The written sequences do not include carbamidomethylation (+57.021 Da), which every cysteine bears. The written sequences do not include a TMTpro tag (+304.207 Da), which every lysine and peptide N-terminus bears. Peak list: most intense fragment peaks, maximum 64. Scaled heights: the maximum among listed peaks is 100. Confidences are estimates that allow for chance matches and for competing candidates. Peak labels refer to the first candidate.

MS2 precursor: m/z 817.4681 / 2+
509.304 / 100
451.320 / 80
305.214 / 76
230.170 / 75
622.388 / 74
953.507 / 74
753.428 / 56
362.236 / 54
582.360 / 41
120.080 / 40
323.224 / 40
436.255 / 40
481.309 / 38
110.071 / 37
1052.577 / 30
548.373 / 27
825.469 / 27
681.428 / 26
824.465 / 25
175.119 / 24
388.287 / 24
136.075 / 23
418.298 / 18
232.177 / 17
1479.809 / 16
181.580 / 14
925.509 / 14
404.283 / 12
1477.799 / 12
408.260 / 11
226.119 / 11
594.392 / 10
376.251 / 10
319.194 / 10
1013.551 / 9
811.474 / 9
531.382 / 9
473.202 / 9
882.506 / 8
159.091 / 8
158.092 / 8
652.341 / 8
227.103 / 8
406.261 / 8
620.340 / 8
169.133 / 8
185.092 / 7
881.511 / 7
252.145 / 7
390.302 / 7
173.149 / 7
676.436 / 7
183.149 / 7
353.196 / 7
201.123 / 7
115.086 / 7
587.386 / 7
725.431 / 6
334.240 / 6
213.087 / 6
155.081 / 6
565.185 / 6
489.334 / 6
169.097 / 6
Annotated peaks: 451.32 y1; 582.36 y2; 681.43 y3; 881.51 y5; 362.24 b1; 509.30 b2; 622.39 b3; 753.43 b4; 824.47 b5; 953.51 b6; 1052.58 b7; 334.24 a1; 481.31 a2; 594.39 a3; 725.43 a4; 925.51 a6; 120.08 F immonium; 305.21 cleaved tag; 825.47 b5 isotope; 882.51 y5 isotope
Top hit: GFIMAEVMK (prob. 99%)
Modifications: only the fixed ones
Chemical formula: C62[13C]14H126N12[15N]4O18S2
Calculated mass: 1632.9229 Da
Share of listed intensity explained: 57%
Bonds covered: 8 of 8
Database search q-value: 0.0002

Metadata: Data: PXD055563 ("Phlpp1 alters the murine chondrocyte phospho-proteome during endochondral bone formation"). In terms of species, the sample is from Mus musculus. Conditions of this sample: material: chondrocytes; extract: total protein (unenriched); fraction: 05. Enzyme used for proteolysis: trypsin. MS/MS acquired on Orbitrap Fusion Lumos.